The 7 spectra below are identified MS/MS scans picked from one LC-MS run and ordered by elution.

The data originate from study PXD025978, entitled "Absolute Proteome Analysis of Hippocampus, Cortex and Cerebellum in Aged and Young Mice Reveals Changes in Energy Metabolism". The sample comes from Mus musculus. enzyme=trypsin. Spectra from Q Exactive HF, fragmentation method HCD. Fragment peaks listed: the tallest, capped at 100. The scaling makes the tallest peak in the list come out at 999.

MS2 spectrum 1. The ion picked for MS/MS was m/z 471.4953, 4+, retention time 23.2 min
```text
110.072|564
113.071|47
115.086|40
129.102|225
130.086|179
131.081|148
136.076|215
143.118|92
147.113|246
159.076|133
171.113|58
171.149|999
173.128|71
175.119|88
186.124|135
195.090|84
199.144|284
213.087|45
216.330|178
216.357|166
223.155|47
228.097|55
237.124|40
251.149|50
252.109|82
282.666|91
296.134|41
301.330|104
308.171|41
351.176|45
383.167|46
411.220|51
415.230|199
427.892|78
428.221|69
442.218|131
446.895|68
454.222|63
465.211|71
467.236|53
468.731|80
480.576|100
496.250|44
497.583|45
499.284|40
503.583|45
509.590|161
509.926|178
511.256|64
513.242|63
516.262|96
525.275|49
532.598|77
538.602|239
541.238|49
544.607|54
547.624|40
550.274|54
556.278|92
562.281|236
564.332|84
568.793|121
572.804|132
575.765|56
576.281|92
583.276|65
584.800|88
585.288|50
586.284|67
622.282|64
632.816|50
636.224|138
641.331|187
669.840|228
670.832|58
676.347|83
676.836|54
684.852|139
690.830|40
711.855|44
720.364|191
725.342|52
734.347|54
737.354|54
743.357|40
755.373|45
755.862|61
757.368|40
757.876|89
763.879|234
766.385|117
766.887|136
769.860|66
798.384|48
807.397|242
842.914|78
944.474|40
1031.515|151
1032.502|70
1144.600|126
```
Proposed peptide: VVASSTGHLSDSSRGPPTK 99%
Modifications: none; Formula: C78H131N25O29; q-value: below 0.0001; Organism: Mus musculus; Measured neutral mass: 1881.952 Da
Fragment matches:
ion	m/z
imm. H	110.072
y1-H2O	129.102
y1-NH3	130.086
int AS-CO	131.081
int VA-CO	143.118
y1	147.113
int AS	159.076
int VA	171.113
a2	171.149
b2	199.144
int HL-CO	223.155
int HL	251.149
int TGH	296.134
int GHL	308.171
int STGH	383.167
y8 2+	415.230
y12 3+	427.892
y13 3+	446.895
precursor-NH3 4+	467.236
y14 3+	480.576
y5	499.284
y15 3+	509.590
y15 3+ 13C	509.926
y10 2+	516.262
y16 3+	538.602
y17 3+	562.281
y11 2+	572.804
y12-NH3 2+	632.816
y12 2+	641.331
y13 2+	669.840
y14-NH3 2+	711.855
y14 2+	720.364
y15-NH3 2+	755.373
y15 2+	763.879
y16-H2O 2+	798.384
y16 2+	807.397
y17 2+	842.914
y9	944.474
y10	1031.515
y11	1144.600

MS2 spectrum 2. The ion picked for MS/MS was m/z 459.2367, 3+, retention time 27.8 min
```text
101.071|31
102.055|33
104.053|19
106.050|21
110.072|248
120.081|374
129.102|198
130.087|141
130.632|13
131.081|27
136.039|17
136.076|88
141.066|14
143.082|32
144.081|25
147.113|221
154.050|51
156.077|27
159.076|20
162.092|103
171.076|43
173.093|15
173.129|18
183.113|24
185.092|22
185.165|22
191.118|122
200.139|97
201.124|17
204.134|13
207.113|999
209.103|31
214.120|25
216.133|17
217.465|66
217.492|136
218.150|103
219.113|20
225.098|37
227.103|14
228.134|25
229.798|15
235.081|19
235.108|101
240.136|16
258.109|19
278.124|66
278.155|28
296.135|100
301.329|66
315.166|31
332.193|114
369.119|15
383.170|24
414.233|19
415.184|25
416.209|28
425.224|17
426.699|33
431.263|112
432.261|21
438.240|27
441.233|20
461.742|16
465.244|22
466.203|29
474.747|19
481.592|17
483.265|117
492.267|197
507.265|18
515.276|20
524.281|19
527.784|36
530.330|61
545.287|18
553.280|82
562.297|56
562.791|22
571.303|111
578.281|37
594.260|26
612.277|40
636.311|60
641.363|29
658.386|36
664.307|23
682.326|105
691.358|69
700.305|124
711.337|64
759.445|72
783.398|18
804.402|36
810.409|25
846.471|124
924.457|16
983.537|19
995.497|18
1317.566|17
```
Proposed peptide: SFSAHSTQVVNAK 99%
Modifications: none; Formula: C59H94N18O20; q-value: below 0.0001; Organism: Mus musculus; Measured neutral mass: 1374.688 Da
Fragment matches:
ion	m/z
imm. Q	101.071
imm. H	110.072
imm. F	120.081
y1-H2O	129.102
y1-NH3	130.087
int SA-CO	131.081
int SA-H2O	141.066
y1	147.113
int SA	159.076
y2-H2O	200.139
y2-NH3	201.124
a2	207.113
int AH	209.103
int VN	214.120
y4 2+	216.133
y2	218.150
int HS	225.098
int QV	228.134
b2	235.108
int SAH-H2O	278.124
int SAH	296.135
y3-NH3	315.166
y3	332.193
int SAHS	383.170
y4-NH3	414.233
y4	431.263
y9-H2O 2+	483.265
y9 2+	492.267
y10 2+	527.784
y5	530.330
y11-H2O 2+	562.297
y11-NH3 2+	562.791
y11 2+	571.303
y6-NH3	641.363
y6	658.386
b7-H2O	700.305
y7	759.445
y8	846.471
y9	983.537

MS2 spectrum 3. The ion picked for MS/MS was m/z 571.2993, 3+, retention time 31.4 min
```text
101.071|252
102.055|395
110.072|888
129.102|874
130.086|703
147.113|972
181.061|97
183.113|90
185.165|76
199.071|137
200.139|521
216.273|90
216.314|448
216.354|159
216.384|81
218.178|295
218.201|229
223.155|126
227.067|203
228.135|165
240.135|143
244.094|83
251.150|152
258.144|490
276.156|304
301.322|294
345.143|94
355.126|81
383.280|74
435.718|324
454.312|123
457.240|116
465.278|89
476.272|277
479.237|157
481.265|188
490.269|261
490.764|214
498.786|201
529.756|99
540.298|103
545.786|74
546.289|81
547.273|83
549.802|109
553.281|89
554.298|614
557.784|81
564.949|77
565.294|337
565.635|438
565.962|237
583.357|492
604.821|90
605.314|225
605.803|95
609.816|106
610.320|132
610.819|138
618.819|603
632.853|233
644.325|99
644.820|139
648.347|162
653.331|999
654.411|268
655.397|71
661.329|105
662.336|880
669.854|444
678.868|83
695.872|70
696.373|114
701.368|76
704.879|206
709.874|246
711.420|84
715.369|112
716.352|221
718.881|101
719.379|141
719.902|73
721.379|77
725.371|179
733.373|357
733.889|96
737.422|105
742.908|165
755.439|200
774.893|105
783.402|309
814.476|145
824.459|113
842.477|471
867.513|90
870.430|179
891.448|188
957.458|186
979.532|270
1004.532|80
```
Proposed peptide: RLLAEATSHQESIEK 90%
Modifications: none; Formula: C72H122N22O26; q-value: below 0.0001; Organism: Mus musculus; Measured neutral mass: 1710.876 Da
Fragment matches:
ion	m/z
imm. Q	101.071
imm. E	102.055
imm. H	110.072
y1-H2O	129.102
y1-NH3	130.086
y1	147.113
y2-H2O	258.144
y2	276.156
int QES	345.143
b3	383.280
y7 2+	435.718
b4	454.312
y4	476.272
y8 2+	479.237
b9-H2O 2+	481.265
b9 2+	490.269
y9 2+	529.756
b10-NH3 2+	545.786
b10-NH3 2+ 13C	546.289
b10 2+	554.298
precursor-H2O 3+	565.294
precursor-NH3 3+	565.635
b5	583.357
y5	605.314
b11-H2O 2+	609.816
b11-H2O 2+ 13C	610.320
b11-H2O 2+ 13C2	610.819
b11 2+	618.819
b12-H2O 2+	653.331
b12 2+	662.336
b13-H2O 2+	709.874
y6-H2O	715.369
y6-NH3	716.352
b13 2+	718.881
b13 2+ 13C	719.379
y6	733.373
b7-H2O	737.422
b7	755.439
b14-NH3 2+	774.893
b14 2+	783.402
a8	814.476
b8-H2O	824.459
b8	842.477
y7	870.430
y8	957.458
b9	979.532

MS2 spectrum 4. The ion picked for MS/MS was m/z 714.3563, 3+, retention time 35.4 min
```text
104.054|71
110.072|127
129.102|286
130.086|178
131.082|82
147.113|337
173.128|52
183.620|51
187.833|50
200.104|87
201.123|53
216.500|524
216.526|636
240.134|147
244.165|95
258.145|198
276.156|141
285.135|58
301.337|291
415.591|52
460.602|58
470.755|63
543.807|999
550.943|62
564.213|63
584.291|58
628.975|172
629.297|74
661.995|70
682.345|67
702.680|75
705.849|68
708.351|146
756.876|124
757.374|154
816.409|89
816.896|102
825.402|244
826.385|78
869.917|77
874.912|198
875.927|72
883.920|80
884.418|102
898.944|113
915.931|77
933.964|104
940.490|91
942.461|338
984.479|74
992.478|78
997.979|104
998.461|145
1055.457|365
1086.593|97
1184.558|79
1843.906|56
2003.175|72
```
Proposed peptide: GTVSFHSHSDHRFLGTVEK 90%
Modifications: none; Formula: C94H141N29O29; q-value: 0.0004; Organism: Mus musculus; Measured neutral mass: 2140.047 Da
Fragment matches:
ion	m/z
imm. H	110.072
y1-H2O	129.102
y1-NH3	130.086
a2	131.082
y1	147.113
int TV-CO	173.128
int TV	201.123
b3-H2O	240.134
b3	258.145
y2	276.156
int FH	285.135
y9 2+	543.807
b6	629.297
precursor-H2O 3+	708.351
y13 2+	756.876
y13 2+ 13C	757.374
y14-H2O 2+	816.409
y14-NH3 2+	816.896
y14 2+	825.402
b16-H2O 2+	874.912
b16 2+	883.920
b16 2+ 13C	884.418
y15 2+	898.944
y16 2+	942.461
b18 2+	997.979
b10	1055.457

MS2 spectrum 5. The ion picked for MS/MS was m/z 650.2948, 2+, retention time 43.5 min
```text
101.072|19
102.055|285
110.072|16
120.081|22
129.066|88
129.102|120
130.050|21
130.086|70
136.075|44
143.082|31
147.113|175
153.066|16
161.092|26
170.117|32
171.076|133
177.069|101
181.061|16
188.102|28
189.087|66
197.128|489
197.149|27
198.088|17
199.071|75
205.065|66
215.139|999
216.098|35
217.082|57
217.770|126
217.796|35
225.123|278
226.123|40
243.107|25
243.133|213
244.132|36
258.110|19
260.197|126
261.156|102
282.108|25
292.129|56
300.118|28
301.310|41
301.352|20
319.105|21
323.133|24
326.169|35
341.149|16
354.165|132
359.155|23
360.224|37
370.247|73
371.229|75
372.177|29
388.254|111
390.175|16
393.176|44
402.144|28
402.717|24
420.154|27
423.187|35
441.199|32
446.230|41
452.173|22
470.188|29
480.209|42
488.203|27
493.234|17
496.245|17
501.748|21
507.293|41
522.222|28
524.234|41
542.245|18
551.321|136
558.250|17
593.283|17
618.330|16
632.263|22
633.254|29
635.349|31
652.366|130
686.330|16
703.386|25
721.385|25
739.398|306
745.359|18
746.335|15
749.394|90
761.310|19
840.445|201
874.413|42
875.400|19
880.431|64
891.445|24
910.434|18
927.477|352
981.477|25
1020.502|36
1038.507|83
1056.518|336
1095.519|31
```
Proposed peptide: TCNTMNQFVNK 90%
Modifications: none; Formula: C53H86N16O18S2; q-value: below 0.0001; Organism: Mus musculus; Measured neutral mass: 1298.575 Da
Fragment matches:
ion	m/z
imm. Q	101.072
imm. F	120.081
y1-H2O	129.102
y1-NH3	130.086
y1	147.113
a2	177.069
b2	205.065
y2-NH3	244.132
y2	261.156
b3	319.105
y3	360.224
b4-H2O	402.144
b4	420.154
y4	507.293
y5-NH3	618.330
y5	635.349
y6	749.394
y7	880.431
y8	981.477
y9	1095.519
Looks chimeric with: EIESTSTYQLK, charge 2, m/z 649.83; its peaks: b2 243.133, y2 260.197, b3 372.177, y3 388.254, y4 551.321, y5 652.366, y6 739.398, y7 840.445, y8 927.477, y9 1056.518

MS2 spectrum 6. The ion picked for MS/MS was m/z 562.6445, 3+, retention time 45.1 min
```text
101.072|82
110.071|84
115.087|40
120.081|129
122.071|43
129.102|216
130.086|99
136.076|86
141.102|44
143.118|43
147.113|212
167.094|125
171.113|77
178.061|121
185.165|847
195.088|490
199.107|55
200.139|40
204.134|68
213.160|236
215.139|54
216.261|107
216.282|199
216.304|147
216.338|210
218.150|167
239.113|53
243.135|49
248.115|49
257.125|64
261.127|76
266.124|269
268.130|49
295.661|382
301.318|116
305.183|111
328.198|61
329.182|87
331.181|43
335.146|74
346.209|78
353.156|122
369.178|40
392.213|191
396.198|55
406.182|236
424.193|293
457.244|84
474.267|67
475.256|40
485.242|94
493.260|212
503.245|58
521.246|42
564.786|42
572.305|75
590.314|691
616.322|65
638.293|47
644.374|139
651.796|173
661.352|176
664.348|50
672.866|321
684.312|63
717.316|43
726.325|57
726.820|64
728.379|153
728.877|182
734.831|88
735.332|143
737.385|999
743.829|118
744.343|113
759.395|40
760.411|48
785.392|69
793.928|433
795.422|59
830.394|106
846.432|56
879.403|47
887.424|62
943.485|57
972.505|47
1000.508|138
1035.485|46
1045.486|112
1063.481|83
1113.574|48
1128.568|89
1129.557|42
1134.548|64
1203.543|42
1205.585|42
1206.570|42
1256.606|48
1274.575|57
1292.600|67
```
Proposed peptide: VLELRTQSDGIQQAK 99%
Modifications: none; Formula: C71H124N22O25; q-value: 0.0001; Organism: Mus musculus; Measured neutral mass: 1684.912 Da
Fragment matches:
ion	m/z
imm. Q	101.072
y1-H2O	129.102
y1-NH3	130.086
y1	147.113
a2	185.165
y2-H2O	200.139
b2	213.160
y2	218.150
y3-H2O	328.198
y3-NH3	329.182
y3	346.209
y4-NH3	457.244
y4	474.267
y11 2+	616.322
y6	644.374
y12-NH3 2+	664.348
y12 2+	672.866
y13-H2O 2+	728.379
y13-NH3 2+	728.877
y13 2+	737.385
y7	759.395
y14 2+	793.928
y8	846.432
Looks chimeric with: GHASAPYFGREEPSVAPTSTGK, charge 4, m/z 562.28; its peaks: b2 195.088, y2 204.134, b3 266.124, y3 305.183, b4 353.156, y4 392.213, b5 424.193, y5 493.260, b6 521.246, y6 590.314, y7 661.352, b7 684.312

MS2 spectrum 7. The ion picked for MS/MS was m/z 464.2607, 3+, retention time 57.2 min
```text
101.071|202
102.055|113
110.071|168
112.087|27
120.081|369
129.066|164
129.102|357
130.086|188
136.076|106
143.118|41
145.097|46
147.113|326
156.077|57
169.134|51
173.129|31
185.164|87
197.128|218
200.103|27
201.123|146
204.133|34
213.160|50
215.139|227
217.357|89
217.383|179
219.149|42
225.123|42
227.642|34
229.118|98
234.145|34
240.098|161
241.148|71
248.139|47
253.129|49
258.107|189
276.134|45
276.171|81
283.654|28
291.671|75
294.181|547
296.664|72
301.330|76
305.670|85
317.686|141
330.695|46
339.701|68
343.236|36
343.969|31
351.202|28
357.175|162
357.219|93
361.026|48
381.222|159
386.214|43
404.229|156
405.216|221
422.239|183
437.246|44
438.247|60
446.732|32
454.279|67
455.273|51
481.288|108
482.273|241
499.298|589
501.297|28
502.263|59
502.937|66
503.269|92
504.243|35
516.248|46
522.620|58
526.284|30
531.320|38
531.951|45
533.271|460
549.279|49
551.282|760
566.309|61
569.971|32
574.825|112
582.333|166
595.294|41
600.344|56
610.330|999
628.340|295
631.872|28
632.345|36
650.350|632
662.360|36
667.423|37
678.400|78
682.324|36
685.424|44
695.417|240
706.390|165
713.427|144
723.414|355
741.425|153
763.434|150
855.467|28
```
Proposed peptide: EIRTQLVEQFK 99%
Modifications: none; Formula: C62H103N17O19; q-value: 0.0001; Organism: Mus musculus; Measured neutral mass: 1389.760 Da
Fragment matches:
ion	m/z
imm. Q	101.071
a1	102.055
imm. R-NH3	112.087
imm. F	120.081
y1-H2O	129.102
y1-NH3	130.086
y1	147.113
int LV-CO	185.164
int VE-CO	201.123
int LV	213.160
a2	215.139
b2-H2O	225.123
int VE	229.118
int EQ-H2O	240.098
int QF-CO	248.139
int EQ	258.107
int QF	276.134
y2-H2O	276.171
y2	294.181
b5-H2O 2+	305.670
int VEQ	357.175
b3-H2O	381.222
int RTQ	386.214
y3-H2O	404.229
y3-NH3	405.216
y3	422.239
y7-H2O 2+	437.246
b4-H2O	482.273
int IRTQ	499.298
int VEQF	504.243
y4-H2O	533.271
y4	551.282
y9-NH3 2+	566.309
y9 2+	574.825
a5	600.344
b5-H2O	610.330
b5	628.340
y5-H2O	632.345
y5	650.350
a6	713.427
b6-H2O	723.414
b6	741.425
y6	763.434